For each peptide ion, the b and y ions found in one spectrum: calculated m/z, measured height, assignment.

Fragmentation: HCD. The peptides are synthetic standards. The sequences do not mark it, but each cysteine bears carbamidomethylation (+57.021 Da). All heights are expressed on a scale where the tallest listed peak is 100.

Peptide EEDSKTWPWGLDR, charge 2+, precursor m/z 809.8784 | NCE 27
743.383,100.0 "y(6)"
1030.510,51.0 "y(8)"
929.463,44.0 "y(7)"
623.322,33.0 "y(10)^2"
690.294,19.0 "b(6)"
876.373,18.0 "b(7)"
175.119,15.0 "y(1)"
680.836,14.0 "y(11)^2"
460.251,11.0 "y(4)"
745.357,10.0 "y(12)^2"
589.246,9.0 "b(5)"
579.806,7.0 "y(9)^2"
646.331,7.0 "y(5)"
290.146,5.0 "y(2)"
1158.605,5.0 "y(9)"
461.151,4.0 "b(4)"
1245.637,4.0 "y(10)"
259.092,3.0 "b(2)"
374.119,3.0 "b(3)"
1360.664,2.0 "y(11)"
1444.638,2.0 "b(12)"
403.230,1.0 "y(3)"

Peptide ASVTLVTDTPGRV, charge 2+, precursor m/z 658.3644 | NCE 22
745.384,100.0 "y(7)"
844.452,84.0 "y(8)"
428.262,42.0 "y(4)"
644.336,35.0 "y(6)"
472.277,33.0 "b(5)"
571.345,29.0 "b(6)"
529.309,22.0 "y(5)"
359.193,21.0 "b(4)"
957.536,21.0 "y(9)"
1058.584,17.0 "y(10)"
529.796,11.0 "y(10)^2"
599.825,11.0 "b(12)^2"
888.467,11.0 "b(9)"
672.393,9.0 "b(7)"
579.330,8.0 "y(11)^2"
787.420,6.0 "b(8)"
258.145,4.0 "b(3)"
331.209,3.0 "y(3)"
159.076,2.0 "b(2)"
274.187,1.0 "y(2)"
422.730,1.0 "y(8)^2"
479.272,1.0 "y(9)^2"
1157.652,1.0 "y(11)"

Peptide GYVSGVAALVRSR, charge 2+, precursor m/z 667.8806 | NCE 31
175.119,100.0 "y(1)"
221.092,100.0 "b(2)"
557.838,100.0 "y(11)^2"
508.304,50.0 "y(10)^2"
772.479,50.0 "y(7)"
1015.601,50.0 "y(10)"

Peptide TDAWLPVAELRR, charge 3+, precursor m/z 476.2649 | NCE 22
605.856,100.0 "y(10)^2"
570.338,52.0 "y(9)^2"
477.298,43.0 "y(8)^2"
217.082,28.0 "b(2)"
420.756,28.0 "y(7)^2"
663.370,20.0 "y(11)^2"
288.119,9.0 "b(3)"
474.198,3.0 "b(4)"
587.282,1.0 "b(5)"

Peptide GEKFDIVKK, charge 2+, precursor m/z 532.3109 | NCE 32
749.456,100.0 "y(6)"
147.113,54.7 "y(1)"
439.279,54.7 "y(7)^2"
275.208,50.9 "y(2)"
789.414,37.7 "b(7)"
602.387,35.8 "y(5)"
577.262,30.2 "b(5)"
877.551,30.2 "y(7)"
690.346,28.3 "b(6)"
487.360,22.6 "y(4)"
462.235,18.9 "b(4)"
374.276,17.0 "y(3)"
187.071,13.2 "b(2)"
917.509,11.3 "b(8)"
315.166,7.6 "b(3)"
503.800,7.6 "y(8)^2"
459.258,3.8 "b(8)^2"

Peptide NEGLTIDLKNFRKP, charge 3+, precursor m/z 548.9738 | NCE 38
661.378,100.0 "y(5)"
616.362,78.0 "y(10)^2"
244.093,68.0 "b(2)"
1017.584,64.0 "y(8)"
902.557,62.0 "y(7)"
789.473,57.0 "y(6)"
451.782,51.0 "y(7)^2"
701.414,51.0 "y(12)^2"
509.296,46.0 "y(8)^2"
565.838,41.0 "y(9)^2"
547.335,35.0 "y(4)"
301.114,30.0 "b(3)"
116.071,25.0 "y(1)"
395.240,23.0 "y(6)^2"
672.904,14.0 "y(11)^2"
244.166,12.0 "y(2)"
400.267,12.0 "y(3)"
765.936,10.0 "y(13)^2"

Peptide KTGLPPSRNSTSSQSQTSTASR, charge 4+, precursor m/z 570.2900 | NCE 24
622.315,100.0 "y(6)"
721.373,81.8 "b(14)^2"
521.268,78.8 "y(5)"
586.631,48.5 "b(17)^3"
510.262,45.5 "b(15)^3"
657.344,36.4 "b(13)^2"
434.236,33.3 "y(4)"
764.889,33.3 "b(15)^2"
613.828,27.3 "b(12)^2"
828.919,27.3 "b(16)^2"
333.188,18.2 "y(3)"
750.374,15.1 "y(7)"
837.406,15.1 "y(8)"
311.661,9.1 "y(6)^2"
400.255,9.1 "b(4)"
419.207,9.1 "y(8)^2"
481.251,9.1 "b(14)^3"
261.138,6.1 "y(5)^2"
262.151,6.1 "y(2)"
375.691,6.1 "y(7)^2"
552.948,6.1 "b(16)^3"
879.442,6.1 "b(17)^2"
217.622,3.0 "y(4)^2"
230.150,3.0 "b(2)"
626.968,3.0 "y(18)^3"
649.324,3.0 "b(19)^3"

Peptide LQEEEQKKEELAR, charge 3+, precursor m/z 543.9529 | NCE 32
694.854,100.0 "y(11)^2"
758.884,25.0 "y(12)^2"
242.150,23.0 "b(2)"
630.333,19.0 "y(10)^2"
745.420,17.0 "y(6)"
617.325,16.0 "y(5)"
565.812,9.0 "y(9)^2"
175.119,7.0 "y(1)"
488.283,7.0 "y(4)"
873.515,7.0 "y(7)"
359.240,5.0 "y(3)"
373.214,4.0 "y(6)^2"
501.291,4.0 "y(8)^2"
246.156,3.0 "y(2)"
437.261,3.0 "y(7)^2"
1001.574,3.0 "y(8)"
371.193,2.0 "b(3)"
1130.616,2.0 "y(9)"

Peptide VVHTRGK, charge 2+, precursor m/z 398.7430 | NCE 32
299.675,100.0 "y(5)^2"
598.342,92.0 "y(5)"
461.283,48.0 "y(4)"
349.209,30.0 "y(6)^2"
147.113,20.0 "y(1)"
697.410,13.0 "y(6)"
199.144,10.0 "b(2)"
336.203,9.0 "b(3)"
360.235,6.0 "y(3)"
204.134,4.0 "y(2)"

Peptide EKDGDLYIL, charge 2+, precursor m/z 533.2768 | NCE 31
821.368,100.0 "b(7)"
132.102,95.8 "y(1)"
245.186,57.3 "y(2)"
658.304,43.8 "b(6)"
934.452,15.6 "b(8)"
373.172,12.5 "b(3)"
545.220,9.4 "b(5)"
258.145,5.2 "b(2)"

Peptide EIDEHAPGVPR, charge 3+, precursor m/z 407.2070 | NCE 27
525.314,100.0 "y(5)"
489.244,70.0 "y(9)^2"
272.172,56.0 "y(2)"
596.352,28.0 "y(6)"
367.209,25.0 "y(7)^2"
428.262,25.0 "y(4)"
263.161,17.0 "y(5)^2"
175.119,9.0 "y(1)"
431.730,9.0 "y(8)^2"
136.589,5.0 "y(2)^2"
371.240,4.0 "y(3)"
545.786,4.0 "y(10)^2"
733.410,3.0 "y(7)"

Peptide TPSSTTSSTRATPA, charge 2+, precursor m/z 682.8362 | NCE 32
187.108,100.0 "y(2)"
632.312,77.0 "y(13)^2"
891.453,49.0 "y(9)"
992.501,47.0 "y(10)"
1166.565,47.0 "y(12)"
199.108,40.0 "b(2)"
790.405,39.0 "y(8)"
286.140,37.0 "b(3)"
1079.533,29.0 "y(11)"
589.786,23.0 "b(12)^2"
373.172,20.0 "b(4)"
1178.565,17.0 "b(12)"
1077.517,13.0 "b(11)"